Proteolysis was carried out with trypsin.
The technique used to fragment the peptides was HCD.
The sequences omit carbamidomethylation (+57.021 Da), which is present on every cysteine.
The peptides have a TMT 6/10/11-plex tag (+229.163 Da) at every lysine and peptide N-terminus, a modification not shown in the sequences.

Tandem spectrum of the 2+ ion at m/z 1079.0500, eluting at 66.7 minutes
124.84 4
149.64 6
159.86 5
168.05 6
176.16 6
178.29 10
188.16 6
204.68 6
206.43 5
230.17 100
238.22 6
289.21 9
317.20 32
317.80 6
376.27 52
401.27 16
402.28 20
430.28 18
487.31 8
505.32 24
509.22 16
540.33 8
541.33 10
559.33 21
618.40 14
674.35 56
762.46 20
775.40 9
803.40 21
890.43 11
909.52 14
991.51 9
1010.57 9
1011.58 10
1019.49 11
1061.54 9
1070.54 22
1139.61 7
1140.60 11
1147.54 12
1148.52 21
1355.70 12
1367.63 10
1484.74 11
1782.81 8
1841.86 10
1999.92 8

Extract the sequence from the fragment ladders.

From precursor m/z 1079.0500 and charge 2+, the neutral mass comes to 2156.085 Da.

y series | from C-terminus | start H2O + H+ (19.018):
y1 376.27: +357.25 = K(+229.16)
y2 505.32: +129.05 = E
y3 618.40: +113.08 = L/I
y5 762.46: +144.06 = a gap that could be G + S
y6 909.52: +147.06 = F
y7 1010.57: +101.05 = T
y8 1139.61: +129.04 = E
The whole peptide (MH+) lies 1017.48 above the last y ion, matching a stretch of undetermined residues

b ladder (N-terminus first), start = proton (1.007):
b1 317.20: +316.19 = S with the terminal +229.16
b2 430.28: +113.08 = L/I
b3 559.33: +129.05 = E
b4 674.35: +115.02 = D
b5 803.40: +129.05 = E
b6 890.43: +87.03 = S
b8 1147.54: +257.11 = a gap that could be A + W, or E + Q

Joining the ladders at b 890.43 and y 1139.61: 128.06 = Q

From these steps alone: SLEDESQETF<gap 144.06>LEK. Any L could be I.

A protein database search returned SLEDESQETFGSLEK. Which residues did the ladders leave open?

GS weighs 144.053, for the gap of 144.06.
Its calculated mass is 2156.089 Da, and the precursor gives 2156.085.

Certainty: 99%
Interpreted peaks: 376.27 [y1] | 505.32 [y2] | 618.40 [y3] | 762.46 [y5] | 909.52 [y6] | 1010.57 [y7] | 1139.61 [y8] | 317.20 [b1] | 430.28 [b2] | 559.33 [b3] | 674.35 [b4] | 803.40 [b5] | 890.43 [b6] | 1147.54 [b8] | 487.31 [y2-H2O] | 289.21 [a1] | 775.40 [a5] | 1070.54 [prec-NH3++] | 230.17 [cleaved tag] | 1011.58 [y7 isotope]